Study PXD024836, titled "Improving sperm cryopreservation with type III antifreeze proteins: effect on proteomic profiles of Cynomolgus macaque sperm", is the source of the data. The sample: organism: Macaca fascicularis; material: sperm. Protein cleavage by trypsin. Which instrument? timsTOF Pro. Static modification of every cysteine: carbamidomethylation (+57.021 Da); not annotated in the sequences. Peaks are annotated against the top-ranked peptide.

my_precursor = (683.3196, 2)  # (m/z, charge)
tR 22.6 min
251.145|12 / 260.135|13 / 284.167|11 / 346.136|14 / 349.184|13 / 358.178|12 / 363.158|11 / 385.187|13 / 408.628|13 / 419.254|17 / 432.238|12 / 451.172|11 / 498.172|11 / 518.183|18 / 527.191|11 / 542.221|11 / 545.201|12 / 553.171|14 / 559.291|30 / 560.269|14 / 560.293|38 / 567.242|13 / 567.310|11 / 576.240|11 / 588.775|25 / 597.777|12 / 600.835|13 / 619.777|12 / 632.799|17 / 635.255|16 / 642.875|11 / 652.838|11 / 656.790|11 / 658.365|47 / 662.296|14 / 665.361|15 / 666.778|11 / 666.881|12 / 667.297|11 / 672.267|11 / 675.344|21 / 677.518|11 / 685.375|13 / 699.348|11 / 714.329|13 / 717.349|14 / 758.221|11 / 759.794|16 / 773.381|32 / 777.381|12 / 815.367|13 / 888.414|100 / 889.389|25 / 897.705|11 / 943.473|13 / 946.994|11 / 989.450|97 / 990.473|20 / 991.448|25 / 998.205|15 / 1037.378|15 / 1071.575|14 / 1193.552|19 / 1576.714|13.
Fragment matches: {"284.167": "y2 +HK", "559.291": "y5 +GAF", "658.365": "y6 +V", "773.381": "y7 +D", "888.414": "y8 +D", "989.450": "y9 +T", "1193.552": "y11 +GF", "632.799": "y12++ +A", "560.269": "y10-NH3++", "588.775": "y11-NH3++"}
Matches:
#1 TAGFTDDVGAFHK - 99%
Mods: none
Matched intensity: 34%
Backbone bonds with an ion: 8 of 12
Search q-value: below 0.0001
Order not fixed by the main ion series: G3-F4, G9-F11, H12-K13